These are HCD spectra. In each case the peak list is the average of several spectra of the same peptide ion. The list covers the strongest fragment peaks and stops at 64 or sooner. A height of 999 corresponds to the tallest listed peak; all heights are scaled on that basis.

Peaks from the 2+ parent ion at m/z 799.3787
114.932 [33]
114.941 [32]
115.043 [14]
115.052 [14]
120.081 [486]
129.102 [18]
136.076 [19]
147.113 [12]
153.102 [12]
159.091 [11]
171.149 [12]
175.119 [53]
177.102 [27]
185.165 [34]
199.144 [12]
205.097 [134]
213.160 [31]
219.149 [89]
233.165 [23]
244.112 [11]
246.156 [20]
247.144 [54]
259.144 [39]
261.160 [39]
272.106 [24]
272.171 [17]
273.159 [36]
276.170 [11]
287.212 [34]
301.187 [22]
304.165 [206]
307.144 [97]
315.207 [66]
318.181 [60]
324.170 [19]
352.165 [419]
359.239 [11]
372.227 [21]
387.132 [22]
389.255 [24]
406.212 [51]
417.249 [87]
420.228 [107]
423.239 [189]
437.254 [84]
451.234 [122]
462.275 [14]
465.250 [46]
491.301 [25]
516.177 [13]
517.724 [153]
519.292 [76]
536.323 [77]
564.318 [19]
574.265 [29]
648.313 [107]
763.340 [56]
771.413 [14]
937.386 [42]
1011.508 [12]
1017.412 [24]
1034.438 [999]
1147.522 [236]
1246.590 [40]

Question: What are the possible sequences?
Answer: FGFVLPM[Carbamyl]DEC[Carbamidomethyl]LAR
Match probability: 0.99

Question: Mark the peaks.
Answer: 120.081 [imm. F]; 175.119 [y1]; 177.102 [a2]; 185.165 [internal-VL-CO]; 205.097 [b2]; 213.160 [internal-VL]; 219.149 [internal-FV-CO]; 244.112 [internal-PM[Carbamyl]-CO]; 246.156 [y2]; 247.144 [internal-FV]; 272.106 [internal-PM[Carbamyl]]; 304.165 [internal-GFV]; 324.170 [a3]; 352.165 [b3]; 359.239 [y3]; 387.132 [internal-PM[Carbamyl]D]; 417.249 [internal-GFVL]; 423.239 [a4]; 451.234 [b4]; 516.177 [internal-PM[Carbamyl]DE]; 517.724 [y8++]; 536.323 [a5]; 564.318 [b5]; 574.265 [y9++]; 648.313 [y5]; 763.340 [y6]; 937.386 [y7]; 1017.412 [y8-NH3]; 1034.438 [y8]; 1147.522 [y9]; 1246.590 [y10]

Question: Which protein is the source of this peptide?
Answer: Histidine biosynthesis bifunctional protein HisB (hisB, P06987), residues 256 to 268.